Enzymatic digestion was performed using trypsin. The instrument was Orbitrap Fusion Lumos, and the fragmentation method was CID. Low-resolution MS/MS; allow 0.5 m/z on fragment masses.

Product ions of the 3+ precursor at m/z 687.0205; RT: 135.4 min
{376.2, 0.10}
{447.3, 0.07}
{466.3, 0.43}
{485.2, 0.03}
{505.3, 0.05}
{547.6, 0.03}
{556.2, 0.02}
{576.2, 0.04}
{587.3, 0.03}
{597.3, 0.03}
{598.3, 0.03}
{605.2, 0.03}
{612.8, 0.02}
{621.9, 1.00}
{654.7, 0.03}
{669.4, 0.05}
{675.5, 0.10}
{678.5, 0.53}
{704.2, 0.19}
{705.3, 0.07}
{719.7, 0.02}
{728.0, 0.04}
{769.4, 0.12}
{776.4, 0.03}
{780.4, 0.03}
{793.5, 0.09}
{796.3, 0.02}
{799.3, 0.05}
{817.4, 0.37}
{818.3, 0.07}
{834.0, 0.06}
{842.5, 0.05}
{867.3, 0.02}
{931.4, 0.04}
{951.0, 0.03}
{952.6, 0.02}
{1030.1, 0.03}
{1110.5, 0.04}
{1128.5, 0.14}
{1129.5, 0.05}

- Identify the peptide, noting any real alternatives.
  DGDSVMVLPTIPEEEAK[TMT6plex]
Confidence: confident, 99%
Runners-up: none found

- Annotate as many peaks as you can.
  y9^2 621.9
y10^2 678.5
y6^2 466.3
b8 817.4
b7 704.2
b11 1128.5
y1 376.2
y12^2 793.5
b8 isotope 818.3
y2 447.3
b16^2 842.5
b8-H2O 799.3
b11 isotope 1129.5
y11^2 728.0
y3 576.2
b11-H2O 1110.5
y6 931.4
b6 605.2

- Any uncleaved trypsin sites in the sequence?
  Zero missed sites.